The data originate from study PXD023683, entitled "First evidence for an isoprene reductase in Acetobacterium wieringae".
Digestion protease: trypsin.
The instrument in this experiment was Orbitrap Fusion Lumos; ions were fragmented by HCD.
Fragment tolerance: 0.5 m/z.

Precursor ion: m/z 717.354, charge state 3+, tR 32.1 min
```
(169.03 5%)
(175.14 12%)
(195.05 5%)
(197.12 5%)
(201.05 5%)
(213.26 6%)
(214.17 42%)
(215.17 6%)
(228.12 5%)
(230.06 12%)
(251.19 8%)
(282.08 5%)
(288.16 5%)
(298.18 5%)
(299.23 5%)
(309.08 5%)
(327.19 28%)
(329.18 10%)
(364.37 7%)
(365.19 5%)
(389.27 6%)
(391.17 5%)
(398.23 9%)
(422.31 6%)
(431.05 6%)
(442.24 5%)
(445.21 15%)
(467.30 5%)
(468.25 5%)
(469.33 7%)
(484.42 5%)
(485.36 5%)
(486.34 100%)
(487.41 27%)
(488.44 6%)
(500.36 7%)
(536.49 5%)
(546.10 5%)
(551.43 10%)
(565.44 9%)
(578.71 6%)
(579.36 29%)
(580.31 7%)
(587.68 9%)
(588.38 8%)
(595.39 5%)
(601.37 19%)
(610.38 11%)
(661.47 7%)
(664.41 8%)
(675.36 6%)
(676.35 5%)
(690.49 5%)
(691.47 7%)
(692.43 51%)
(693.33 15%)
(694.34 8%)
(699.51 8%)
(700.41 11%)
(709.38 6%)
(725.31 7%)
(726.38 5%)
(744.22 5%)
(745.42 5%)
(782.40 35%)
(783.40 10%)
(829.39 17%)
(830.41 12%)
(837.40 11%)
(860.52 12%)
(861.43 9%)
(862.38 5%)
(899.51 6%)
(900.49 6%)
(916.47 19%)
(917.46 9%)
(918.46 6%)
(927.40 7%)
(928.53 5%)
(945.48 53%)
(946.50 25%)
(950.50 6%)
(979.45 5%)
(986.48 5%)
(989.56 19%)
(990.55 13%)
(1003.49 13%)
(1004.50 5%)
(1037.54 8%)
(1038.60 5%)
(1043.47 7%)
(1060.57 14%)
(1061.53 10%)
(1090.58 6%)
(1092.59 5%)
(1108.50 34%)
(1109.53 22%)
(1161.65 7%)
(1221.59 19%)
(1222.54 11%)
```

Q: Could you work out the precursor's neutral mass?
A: Take the m/z, subtract 1.00728, multiply what remains by 3, and you get 2149.040 Da.

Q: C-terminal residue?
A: The residue is arginine (R).

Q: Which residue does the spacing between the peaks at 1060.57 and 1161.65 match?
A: With a residue mass of 101.05, threonine (T) matches the gap of 101.08.

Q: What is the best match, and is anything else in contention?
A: DNVLHLPAETGSSNNDPTIR - almost certain

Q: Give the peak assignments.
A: 175.14 is y1, 230.06 is b2, 288.16 is y2, 329.18 is b3, 389.27 is y3, 442.24 is b4, 469.33 is y4-NH3, 486.34 is y4, 487.41 is y4 isotope, 565.44 is b11-H2O²⁺, 579.36 is b5, 580.31 is b5 isotope, 601.37 is y5, 661.47 is b13²⁺, 675.36 is b6-NH3, 692.43 is b6, 693.33 is b6 isotope, 829.39 is y7, 860.52 is b8, 899.51 is y8-NH3, 916.47 is y8, 917.46 is y8 isotope, 986.48 is y9-NH3, 989.56 is b9, 990.55 is b9 isotope, 1003.49 is y9, 1004.50 is y9 isotope, 1060.57 is y10, 1061.53 is y10 isotope, 1090.58 is b10, 1161.65 is y11